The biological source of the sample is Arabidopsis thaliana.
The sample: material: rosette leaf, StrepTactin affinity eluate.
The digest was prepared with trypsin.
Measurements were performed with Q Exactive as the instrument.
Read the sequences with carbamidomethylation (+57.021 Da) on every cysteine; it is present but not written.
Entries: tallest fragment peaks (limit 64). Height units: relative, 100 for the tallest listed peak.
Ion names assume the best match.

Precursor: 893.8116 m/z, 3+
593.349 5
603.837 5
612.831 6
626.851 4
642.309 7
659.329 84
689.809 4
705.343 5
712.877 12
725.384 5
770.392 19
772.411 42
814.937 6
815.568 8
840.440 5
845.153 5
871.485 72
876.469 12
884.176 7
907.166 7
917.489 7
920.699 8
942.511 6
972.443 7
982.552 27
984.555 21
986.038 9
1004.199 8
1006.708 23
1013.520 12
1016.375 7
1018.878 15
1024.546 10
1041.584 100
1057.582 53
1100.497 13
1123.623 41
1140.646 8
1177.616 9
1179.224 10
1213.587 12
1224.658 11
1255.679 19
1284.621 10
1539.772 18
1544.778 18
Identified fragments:
mz,ion
603.837,b12-H2O(2+)
612.831,b12(2+)
642.309,y5-NH3
659.329,y5
712.877,b14(2+)
770.392,b15(2+)
772.411,y6
871.485,y7
984.555,y8
1024.546,b10
1041.584,y9
1123.623,b11
1140.646,y10
1224.658,b12
1255.679,y11
1539.772,b15
Putative peptide: ALAALQGRDQVTAEDVGIVIPNCLR
How sure: 90%
Mods: only the fixed ones
Formula: C114H195N35O37S
Monoisotopic mass: 2678.4174 Da
Mass error: -1.6 ppm
Intensity explained: 59%
Backbone bonds with an ion: 10 of 24